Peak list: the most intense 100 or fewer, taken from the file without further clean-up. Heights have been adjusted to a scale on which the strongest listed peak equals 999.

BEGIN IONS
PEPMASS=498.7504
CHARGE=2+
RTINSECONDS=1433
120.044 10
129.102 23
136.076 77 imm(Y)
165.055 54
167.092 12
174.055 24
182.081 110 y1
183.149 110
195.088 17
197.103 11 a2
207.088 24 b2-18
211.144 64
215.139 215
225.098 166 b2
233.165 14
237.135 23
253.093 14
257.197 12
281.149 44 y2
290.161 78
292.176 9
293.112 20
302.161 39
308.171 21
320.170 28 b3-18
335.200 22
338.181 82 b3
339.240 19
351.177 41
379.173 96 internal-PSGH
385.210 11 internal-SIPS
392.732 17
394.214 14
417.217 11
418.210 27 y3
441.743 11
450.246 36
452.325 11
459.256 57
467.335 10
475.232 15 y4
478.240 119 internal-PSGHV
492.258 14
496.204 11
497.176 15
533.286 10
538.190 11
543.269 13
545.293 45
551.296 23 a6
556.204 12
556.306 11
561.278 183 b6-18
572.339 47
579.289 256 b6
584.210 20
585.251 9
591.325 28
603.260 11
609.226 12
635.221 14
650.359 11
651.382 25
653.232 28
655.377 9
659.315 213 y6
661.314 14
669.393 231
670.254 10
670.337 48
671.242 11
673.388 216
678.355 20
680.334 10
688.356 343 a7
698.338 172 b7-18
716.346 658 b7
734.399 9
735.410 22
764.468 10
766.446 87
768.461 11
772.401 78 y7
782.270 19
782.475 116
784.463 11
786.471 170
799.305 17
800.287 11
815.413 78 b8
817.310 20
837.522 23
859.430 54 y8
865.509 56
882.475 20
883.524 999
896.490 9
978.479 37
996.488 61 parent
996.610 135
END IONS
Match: HSIPSGHVY - very high, 99%
Modified residues: none
Chemical formula: C45H65N13O13
Matched intensity: 44%
Protein match: Retrotransposon-derived protein PEG10 (PEG10, Q86TG7)
Organism: Homo sapiens
Neutral mass: 995.486 Da
Stretches of unproven order: P4-S5
Another precursor seems to contribute: IPIKKSDPV (2+, m/z 498.81): b2 211.14, y2 215.14, b4 452.33, y5 545.29, y6 673.39, b7 782.48, y7 786.47, y8 883.52

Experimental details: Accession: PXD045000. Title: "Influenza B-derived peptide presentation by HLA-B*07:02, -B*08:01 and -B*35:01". The sample originates from Homo sapiens. Conditions of this sample: strain: C1R.B*35:01; material: B-lymphoblastoid cells; genotype: transfected with HLA-B*35:01; treatment: uninfected; extract: HLA class I peptides immunopurified with W6/32 antibody; fraction: pool 9. Prep note: protease digestion skipped. Instrument used: Q Exactive.